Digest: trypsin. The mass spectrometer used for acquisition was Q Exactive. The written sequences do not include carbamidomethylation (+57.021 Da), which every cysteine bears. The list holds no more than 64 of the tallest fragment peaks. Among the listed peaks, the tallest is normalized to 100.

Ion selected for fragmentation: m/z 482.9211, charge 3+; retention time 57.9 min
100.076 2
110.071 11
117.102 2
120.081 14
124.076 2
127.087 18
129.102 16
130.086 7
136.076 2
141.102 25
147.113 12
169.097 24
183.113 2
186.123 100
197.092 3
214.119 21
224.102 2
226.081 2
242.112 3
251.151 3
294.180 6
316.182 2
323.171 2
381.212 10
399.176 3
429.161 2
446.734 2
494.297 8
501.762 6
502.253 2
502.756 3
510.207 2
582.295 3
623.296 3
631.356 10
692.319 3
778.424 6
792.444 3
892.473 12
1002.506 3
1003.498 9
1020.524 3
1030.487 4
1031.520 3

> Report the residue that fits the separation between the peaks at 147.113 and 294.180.
They sit 147.067 apart, and that matches phenylalanine (F) (residue mass 147.068).

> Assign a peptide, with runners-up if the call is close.
NVNVQNFHLSFK
Reliability: high, 99%

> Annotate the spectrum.
* 147.113 = y1
* 294.180 = y2
* 381.212 = y3
* 494.297 = y4
* 631.356 = y5
* 316.182 = y5(2+)
* 778.424 = y6
* 892.473 = y7
* 446.734 = y7(2+)
* 1020.524 = y8
* 214.119 = b2
* 129.102 = y1-H2O
* 130.086 = y1-NH3
* 1002.506 = y8-H2O
* 1003.498 = y8-NH3
* 501.762 = y8-H2O(2+)
* 502.253 = y8-NH3(2+)
* 197.092 = b2-NH3
* 186.123 = a2
* 251.151 = internal HL
* 399.176 = internal NFH
* 110.071 = imm H
* 120.081 = imm F

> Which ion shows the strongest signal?
m/z 186.123 is labelled a2, which refers to the first 2 residues (NV), charge 1+, minus CO.